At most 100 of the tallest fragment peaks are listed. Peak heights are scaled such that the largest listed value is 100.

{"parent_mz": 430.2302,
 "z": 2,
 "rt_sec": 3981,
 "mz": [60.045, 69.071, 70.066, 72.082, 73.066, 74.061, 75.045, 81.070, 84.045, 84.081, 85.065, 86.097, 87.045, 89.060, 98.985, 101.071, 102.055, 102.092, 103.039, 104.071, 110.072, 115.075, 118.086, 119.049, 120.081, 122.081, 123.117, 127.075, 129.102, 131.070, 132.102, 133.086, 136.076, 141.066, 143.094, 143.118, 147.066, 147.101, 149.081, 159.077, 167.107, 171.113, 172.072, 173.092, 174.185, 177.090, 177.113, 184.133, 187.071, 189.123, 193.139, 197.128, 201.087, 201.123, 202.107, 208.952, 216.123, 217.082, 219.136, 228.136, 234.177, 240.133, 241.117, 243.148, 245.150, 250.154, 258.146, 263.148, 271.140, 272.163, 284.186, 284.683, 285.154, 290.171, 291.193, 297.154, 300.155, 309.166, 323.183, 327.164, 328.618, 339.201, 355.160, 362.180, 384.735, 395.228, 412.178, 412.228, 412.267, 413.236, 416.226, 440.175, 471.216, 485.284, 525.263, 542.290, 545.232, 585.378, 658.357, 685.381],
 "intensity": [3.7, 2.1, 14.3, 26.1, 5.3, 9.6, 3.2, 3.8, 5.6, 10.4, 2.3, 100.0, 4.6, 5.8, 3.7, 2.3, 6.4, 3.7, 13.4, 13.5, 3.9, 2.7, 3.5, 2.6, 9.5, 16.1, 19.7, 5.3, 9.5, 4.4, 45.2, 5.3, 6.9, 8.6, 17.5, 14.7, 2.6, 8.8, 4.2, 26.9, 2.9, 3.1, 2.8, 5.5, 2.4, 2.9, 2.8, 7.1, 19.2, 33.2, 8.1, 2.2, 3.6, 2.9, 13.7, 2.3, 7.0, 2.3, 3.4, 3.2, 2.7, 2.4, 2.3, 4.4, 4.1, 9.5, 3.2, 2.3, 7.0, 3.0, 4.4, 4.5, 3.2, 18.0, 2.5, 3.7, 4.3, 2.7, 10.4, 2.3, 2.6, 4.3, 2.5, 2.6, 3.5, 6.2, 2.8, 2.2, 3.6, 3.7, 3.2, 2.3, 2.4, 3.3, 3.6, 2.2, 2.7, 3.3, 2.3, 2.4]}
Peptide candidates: {"GEINGVTGL": "98%"}
Modified residues: none
Formula: C36H62N10O14
Theoretical neutral mass: 858.4447 Da
Backbone bonds with an ion: 6 of 8
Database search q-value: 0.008
Source protein: Intersectin-2 (ITSN2, Q9NZM3)
Residues: 1167-1175
Organism: Homo sapiens
Observed mass: 858.446 Da
Stretches of unproven order: G1-E2, N4-G5
Assigned peaks:
ion	m/z
y1	132.102
y2	189.123
y3	290.171
b2	187.071
b3	300.155
b5	471.216
y2-H2O	171.113
y6-H2O	542.290
a2	159.077
a3	272.163
int(GVT-H2O)	240.133
int(GVT)	258.146
int(NGV)	271.140
int(ING)	285.154
imm(V)	72.082
imm(T)	74.061
imm(E-H2O)	84.045
imm(L/I)	86.097
imm(E)	102.055

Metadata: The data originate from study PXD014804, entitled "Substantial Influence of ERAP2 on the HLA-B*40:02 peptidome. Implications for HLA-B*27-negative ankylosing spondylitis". In terms of species, the sample is from Homo sapiens. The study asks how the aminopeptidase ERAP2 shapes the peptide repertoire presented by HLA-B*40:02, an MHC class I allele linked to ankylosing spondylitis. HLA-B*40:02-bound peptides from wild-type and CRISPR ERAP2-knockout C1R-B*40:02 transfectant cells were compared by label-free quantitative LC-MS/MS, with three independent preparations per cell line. Sample details: strain: HMy2.C1R transfected with HLA-B*40:02; material: B lymphoblastoid cells; extract: HLA class I-bound peptides (W6/32 immunoaffinity, acid elution). The workflow contained no protease digestion step. The instrument in this experiment was Q Exactive; ions were fragmented by HCD.